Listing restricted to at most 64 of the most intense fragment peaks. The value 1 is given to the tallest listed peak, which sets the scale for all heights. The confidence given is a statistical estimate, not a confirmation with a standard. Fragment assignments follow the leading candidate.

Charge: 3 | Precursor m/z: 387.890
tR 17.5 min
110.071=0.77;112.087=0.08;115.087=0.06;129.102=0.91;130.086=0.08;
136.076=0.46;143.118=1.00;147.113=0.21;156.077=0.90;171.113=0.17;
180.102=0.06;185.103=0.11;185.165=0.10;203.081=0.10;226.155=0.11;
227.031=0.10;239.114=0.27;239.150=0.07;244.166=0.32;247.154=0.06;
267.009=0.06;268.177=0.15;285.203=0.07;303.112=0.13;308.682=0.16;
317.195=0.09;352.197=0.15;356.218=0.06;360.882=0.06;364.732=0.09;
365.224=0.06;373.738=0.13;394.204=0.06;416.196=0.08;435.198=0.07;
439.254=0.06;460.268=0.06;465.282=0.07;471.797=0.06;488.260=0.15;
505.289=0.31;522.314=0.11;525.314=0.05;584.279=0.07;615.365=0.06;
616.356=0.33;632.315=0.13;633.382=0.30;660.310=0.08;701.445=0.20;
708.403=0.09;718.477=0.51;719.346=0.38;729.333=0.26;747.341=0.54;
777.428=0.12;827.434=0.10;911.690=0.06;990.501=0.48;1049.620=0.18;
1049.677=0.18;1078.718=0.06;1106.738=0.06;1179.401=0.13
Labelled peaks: 110.071 is immonium H; 112.087 is immonium R-NH3; 136.076 is immonium Y; 156.077 is y1; 239.114 is y2-CH4SO; 268.177 is b2-NH3; 285.203 is b2; 303.112 is y2; 308.682 is b5-NH3++; 317.195 is b5++; 352.197 is y3-CH4SO; 364.732 is b6-H2O++; 365.224 is b6-NH3++; 373.738 is b6++; 416.196 is y3; 465.282 is y4-CH4SO; 488.260 is b4-NH3; 505.289 is b4; 616.356 is b5-NH3; 633.382 is b5
Proposed sequence: KRYGKILM[Oxidation]H
Est. probability: 99%
Mods: oxidation on M8
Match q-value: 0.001
Protein: Vacuolar protein sorting-associated protein 11 homolog (VPS11, Q9H270)
Location: 546-554
Organism: Homo sapiens
Measured neutral mass: 1160.648 Da
Order not fixed by the main ion series: K1-R2, Y3-G4

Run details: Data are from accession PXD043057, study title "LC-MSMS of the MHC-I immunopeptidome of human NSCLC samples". Species sampled: Homo sapiens. Recorded for this sample: material: lung tumor tissue; clinical group: non-small cell lung carcinoma; extract: MHC class I immunoprecipitation (W6/32), eluted peptides. Peptides analyzed as is, no protease digest. The instrument in this experiment was orbitrap.